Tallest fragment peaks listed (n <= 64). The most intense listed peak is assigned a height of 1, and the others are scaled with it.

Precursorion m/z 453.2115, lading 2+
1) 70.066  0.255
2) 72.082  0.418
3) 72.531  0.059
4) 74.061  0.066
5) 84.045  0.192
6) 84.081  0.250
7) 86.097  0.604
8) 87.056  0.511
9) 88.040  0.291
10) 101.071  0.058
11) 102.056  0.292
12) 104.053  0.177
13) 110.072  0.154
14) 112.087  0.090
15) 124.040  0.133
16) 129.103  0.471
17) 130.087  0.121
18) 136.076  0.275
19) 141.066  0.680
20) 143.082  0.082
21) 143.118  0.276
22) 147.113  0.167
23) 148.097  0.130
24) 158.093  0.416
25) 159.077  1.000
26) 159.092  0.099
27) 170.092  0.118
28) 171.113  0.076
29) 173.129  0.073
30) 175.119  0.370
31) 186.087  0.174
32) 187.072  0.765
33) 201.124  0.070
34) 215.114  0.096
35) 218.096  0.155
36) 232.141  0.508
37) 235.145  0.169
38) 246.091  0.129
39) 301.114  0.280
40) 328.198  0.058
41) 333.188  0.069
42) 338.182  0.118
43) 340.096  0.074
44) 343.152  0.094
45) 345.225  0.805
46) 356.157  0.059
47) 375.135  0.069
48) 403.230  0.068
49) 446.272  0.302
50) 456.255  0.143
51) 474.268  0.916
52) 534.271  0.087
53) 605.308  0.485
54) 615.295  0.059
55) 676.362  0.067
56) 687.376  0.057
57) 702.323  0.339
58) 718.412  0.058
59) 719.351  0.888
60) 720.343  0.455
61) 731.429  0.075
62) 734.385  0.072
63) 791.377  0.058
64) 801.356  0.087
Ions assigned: y1 +R = 175.119, y2 +G = 232.141, y3 +L = 345.225, y4 +E = 474.268, y5 +M = 605.308, y6 +N = 719.351, b2 +GE = 187.072, b3 +N = 301.114, y1-NH3 = 158.093, y2-NH3 = 215.114, y3-NH3 = 328.198, y4-H2O = 456.255, y6-NH3 = 702.323, a2 = 159.077, int. LG-CO = 143.118, int. LG = 171.113, int. NM-CO = 218.096, int. NM = 246.091, int. ENM = 375.135, imm(E-H2O) = 84.045, imm(L/I) = 86.097, imm(N) = 87.056, imm(E) = 102.056, imm(M) = 104.053, imm(R-NH3) = 112.087
Proposed peptide: GENMELGR
Estimated confidence: 99%
Formula: C35H60N12O14S; Precursor error: +1.3 ppm; Bond coverage: 6 of 7; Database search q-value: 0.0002; Measured neutral mass: 904.408 Da; Residues the ladder does not order: G1-E2

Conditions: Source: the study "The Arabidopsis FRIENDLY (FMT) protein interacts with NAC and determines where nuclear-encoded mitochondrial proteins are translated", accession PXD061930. Organism: Arabidopsis thaliana. Sample details: material: seedlings; time: 8 days growth, 6 h biotin labelling; medium: liquid medium; extract: streptavidin-purified biotinylated proteins, on-bead trypsin digest. Protease: trypsin. Instrument = Q Exactive Plus.